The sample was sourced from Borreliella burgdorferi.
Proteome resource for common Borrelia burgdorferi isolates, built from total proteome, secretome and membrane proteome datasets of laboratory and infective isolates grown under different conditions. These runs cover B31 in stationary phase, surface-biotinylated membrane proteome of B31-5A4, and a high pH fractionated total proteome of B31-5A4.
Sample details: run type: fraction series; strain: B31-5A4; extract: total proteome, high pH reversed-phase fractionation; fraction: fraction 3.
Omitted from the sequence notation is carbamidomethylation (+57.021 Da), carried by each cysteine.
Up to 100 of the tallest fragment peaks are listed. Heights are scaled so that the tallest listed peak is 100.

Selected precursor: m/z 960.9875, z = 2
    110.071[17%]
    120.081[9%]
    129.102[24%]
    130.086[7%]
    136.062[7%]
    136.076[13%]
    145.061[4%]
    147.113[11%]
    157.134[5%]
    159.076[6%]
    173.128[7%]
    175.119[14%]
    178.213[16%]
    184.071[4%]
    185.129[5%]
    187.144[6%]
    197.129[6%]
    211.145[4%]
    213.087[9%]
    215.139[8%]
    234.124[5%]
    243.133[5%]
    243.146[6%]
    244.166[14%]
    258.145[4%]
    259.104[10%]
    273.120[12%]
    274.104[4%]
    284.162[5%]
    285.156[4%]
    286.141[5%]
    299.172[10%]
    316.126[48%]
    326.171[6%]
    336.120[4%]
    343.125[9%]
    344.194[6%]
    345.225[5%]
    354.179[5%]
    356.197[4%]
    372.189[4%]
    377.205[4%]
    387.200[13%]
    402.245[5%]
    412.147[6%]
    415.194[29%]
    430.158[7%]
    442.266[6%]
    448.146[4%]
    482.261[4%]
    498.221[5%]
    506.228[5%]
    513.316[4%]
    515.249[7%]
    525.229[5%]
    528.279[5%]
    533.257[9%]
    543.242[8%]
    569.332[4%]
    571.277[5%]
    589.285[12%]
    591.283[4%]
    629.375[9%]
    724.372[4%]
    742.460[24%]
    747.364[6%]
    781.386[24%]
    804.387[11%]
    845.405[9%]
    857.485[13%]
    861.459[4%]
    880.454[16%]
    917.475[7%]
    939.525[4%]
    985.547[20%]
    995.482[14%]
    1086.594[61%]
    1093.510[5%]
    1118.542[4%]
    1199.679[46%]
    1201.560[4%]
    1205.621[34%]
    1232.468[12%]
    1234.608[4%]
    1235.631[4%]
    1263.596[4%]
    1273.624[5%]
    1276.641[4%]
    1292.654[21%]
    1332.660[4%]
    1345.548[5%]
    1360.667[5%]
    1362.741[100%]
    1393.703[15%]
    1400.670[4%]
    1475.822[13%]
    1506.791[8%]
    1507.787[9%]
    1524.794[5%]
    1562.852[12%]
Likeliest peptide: [+42.0106]-TDGVLTSPIDVGNQTSFK, probability 0.90
Formula: C83H133N21O31
Theoretical neutral mass: 1919.9476 Da
Mass error: +6.7 ppm
Matched intensity: 20%
Bonds covered: 10 of 17
Assigned peaks: {"immonium F": 120.08, "y1-H2O": 129.10, "y1-NH3": 130.09, "y1": 147.11, "internal TSP": 286.14, "internal PID": 326.17, "y4": 482.26, "y6": 724.37, "y7": 781.39, "y8": 880.45, "y9": 995.48, "y11": 1205.62, "y12": 1292.65, "y13": 1393.70, "y14": 1506.79, "y14 13C": 1507.79}